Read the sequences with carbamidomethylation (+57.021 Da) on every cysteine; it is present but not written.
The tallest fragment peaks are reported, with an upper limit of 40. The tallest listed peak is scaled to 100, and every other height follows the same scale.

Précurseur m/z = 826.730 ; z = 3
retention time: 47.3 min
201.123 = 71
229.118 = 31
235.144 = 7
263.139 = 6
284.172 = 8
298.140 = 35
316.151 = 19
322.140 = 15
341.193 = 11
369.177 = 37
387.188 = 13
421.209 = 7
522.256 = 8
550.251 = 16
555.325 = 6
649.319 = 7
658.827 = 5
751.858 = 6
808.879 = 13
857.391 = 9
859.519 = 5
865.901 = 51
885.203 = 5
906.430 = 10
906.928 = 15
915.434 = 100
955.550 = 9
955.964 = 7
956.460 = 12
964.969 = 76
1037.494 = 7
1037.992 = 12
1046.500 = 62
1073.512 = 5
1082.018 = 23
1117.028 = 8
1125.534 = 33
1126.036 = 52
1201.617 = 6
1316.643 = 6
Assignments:
y2 +HK	284.172
y3 +G	341.193
y5 +TL	555.325
y8 +RIM	955.550
y10 +MD	1201.617
y11 +D	1316.643
y11^2	658.827
y13^2 +AD	751.858
y14^2 +N	808.879
y15^2 +N	865.901
y16^2 +V	915.434
y17^2 +V	964.969
y18^2 +Y	1046.500
y19^2 +A	1082.018
y20^2 +S	1125.534
b2 +DL	229.118
b3 +S	316.151
b4 +A	387.188
b5 +Y	550.251
b6 +V	649.319
y15-17^2	857.391
y16-18^2	906.430
y16-17^2	906.928
y17-18^2	955.964
y17-17^2	956.460
y18-18^2	1037.494
y18-17^2	1037.992
y19-17^2	1073.512
y20-17^2	1117.028
b3-18	298.140
b4-18	369.177
a2	201.123
a5	522.256
internal YV-28	235.144
internal YV	263.139
internal SAY	322.140
internal SAYV	421.209
y20^2+i	1126.036
Candidate: DLSAYVVNNADDMDRIMTLGHK (99%)
Modifications: none
Elemental formula: C104H168N30O36S2
Explained intensity: 99%
Bonds covered: 14 of 21
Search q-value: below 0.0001
Residues the ladder does not order: D1-L2, A10-D11, M13-D14, R15-M17, T18-L19, H21-K22

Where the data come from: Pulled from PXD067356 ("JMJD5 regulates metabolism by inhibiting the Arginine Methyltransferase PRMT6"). Species in the dataset: Homo sapiens and Mus musculus. The sample: genotype: JMJD5 catalytically dead mutant. Protein digestion was performed with trypsin. Spectra were recorded on Orbitrap Fusion Lumos using HCD fragmentation.